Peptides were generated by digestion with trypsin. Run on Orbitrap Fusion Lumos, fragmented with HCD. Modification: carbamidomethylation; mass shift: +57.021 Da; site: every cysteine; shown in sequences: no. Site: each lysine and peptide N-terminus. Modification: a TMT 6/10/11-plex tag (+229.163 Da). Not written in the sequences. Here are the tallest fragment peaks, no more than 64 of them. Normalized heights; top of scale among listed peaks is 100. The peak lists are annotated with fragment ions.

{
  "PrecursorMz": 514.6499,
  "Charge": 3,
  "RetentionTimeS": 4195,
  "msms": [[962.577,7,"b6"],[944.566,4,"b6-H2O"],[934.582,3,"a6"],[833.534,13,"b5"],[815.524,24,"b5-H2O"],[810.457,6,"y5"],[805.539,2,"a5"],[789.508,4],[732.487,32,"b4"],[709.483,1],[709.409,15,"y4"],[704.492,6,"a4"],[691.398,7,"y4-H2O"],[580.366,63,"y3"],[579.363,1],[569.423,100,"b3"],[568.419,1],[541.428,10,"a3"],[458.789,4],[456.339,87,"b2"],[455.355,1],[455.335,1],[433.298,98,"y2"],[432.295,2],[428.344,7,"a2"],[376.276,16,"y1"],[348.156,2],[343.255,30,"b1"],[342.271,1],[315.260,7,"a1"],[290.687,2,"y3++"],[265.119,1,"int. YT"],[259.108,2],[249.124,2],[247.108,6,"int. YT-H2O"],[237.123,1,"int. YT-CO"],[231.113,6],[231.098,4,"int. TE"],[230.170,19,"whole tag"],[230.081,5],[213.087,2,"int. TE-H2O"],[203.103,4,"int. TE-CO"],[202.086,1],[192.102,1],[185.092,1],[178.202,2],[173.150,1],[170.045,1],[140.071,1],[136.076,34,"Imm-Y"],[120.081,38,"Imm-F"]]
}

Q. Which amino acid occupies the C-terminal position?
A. Lysine, symbol K.

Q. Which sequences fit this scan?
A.
- LLIYTEFGK, 99%

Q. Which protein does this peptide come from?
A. Homogentisate 1,2-dioxygenase (Hgd, O09173), residues 163 to 171.

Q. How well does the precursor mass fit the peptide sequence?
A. Since the calculated m/z is 514.6496, the error works out to +0.5 ppm.